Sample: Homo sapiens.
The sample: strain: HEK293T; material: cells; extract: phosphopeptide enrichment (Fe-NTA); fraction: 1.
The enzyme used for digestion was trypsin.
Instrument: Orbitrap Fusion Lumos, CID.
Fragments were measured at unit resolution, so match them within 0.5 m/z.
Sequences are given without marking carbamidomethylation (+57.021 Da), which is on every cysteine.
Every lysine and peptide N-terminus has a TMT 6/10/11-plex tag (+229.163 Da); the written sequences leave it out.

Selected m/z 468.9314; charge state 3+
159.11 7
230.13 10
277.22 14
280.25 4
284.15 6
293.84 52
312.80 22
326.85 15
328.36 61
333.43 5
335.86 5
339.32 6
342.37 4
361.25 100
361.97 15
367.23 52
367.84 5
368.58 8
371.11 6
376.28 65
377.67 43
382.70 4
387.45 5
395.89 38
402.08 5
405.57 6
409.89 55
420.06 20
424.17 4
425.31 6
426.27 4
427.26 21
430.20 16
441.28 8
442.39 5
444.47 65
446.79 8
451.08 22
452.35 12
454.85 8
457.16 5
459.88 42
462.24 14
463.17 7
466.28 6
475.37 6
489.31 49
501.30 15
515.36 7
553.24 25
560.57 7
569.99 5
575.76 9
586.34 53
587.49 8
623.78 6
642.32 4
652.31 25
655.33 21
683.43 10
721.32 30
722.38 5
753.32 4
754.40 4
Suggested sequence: HWVS[+79.9663]PLK (0.99)
Mods: phosphorylation on S4
Formula: C58[13C]8H104N13[15N]2O16P
Precursor error: -0.6 ppm
Protein's organism: Homo sapiens
Order taken from the database: none
Peak labels: {"159.11": "immonium W", "277.22": "b2^2", "293.84": "y3^2", "326.85": "b3^2", "328.36": "y4-98^2", "361.25": "b4-98^2", "367.23": "b1", "376.28": "y1", "377.67": "y4^2 or y5-98^2", "409.89": "b5-98^2 or b4^2", "466.28": "b6-98^2", "489.31": "y2", "515.36": "b6^2", "553.24": "b2", "586.34": "y3", "587.49": "y3+i", "652.31": "b3", "655.33": "y4-98", "721.32": "b4-98", "722.38": "b4-98+i", "753.32": "y4", "754.40": "y5-98"}